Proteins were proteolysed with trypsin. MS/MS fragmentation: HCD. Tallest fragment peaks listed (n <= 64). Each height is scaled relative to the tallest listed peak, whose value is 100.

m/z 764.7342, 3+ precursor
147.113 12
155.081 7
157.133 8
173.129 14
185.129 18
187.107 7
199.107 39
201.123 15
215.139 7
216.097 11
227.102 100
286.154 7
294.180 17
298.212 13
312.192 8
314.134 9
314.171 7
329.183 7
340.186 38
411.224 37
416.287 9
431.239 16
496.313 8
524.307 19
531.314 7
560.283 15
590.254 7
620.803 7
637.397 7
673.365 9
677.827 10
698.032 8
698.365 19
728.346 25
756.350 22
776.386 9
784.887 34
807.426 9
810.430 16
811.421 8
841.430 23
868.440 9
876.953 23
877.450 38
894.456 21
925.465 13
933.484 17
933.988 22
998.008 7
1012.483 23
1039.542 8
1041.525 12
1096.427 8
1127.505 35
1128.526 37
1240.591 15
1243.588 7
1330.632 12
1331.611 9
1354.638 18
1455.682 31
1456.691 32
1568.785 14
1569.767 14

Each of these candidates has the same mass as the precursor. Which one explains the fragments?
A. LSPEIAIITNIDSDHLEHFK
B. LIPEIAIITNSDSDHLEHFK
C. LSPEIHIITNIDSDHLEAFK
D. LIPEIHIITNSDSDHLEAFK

Choice A, LSPEIAIITNIDSDHLEHFK. Matching b and y ions: 21 for A, 10 for B, 6 for C and 2 for D.

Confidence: 0.99
Annotated peaks: 877.450 y15 2+ iso1 | 340.186 int PEI | 411.224 int PEIA | 1127.505 y9 | 784.887 y13 2+ | 1456.691 y12 iso1 | 1455.682 y12 | 728.346 y12 2+ | 876.953 y15 2+ | 1012.483 y8 | 841.430 y14 2+ | 933.988 y16 2+ iso1 | 524.307 int PEIAI | 1354.638 y11 | 933.484 y16 2+ | 294.180 y2 | 431.239 y3 | 810.430 y6 | 1240.591 y10 | 560.283 y4 | 201.123 b2 | 1568.785 y13 | 173.129 a2 | 298.212 int IAI | 147.113 y1 | 677.827 y11 2+ | 314.134 int SPE | 868.440 y15-NH3 2+ | 673.365 y5 | 698.032 y18 3+ | 998.008 y17 2+ | 620.803 y10 2+ | 329.183 int ITN | 314.171 int EIA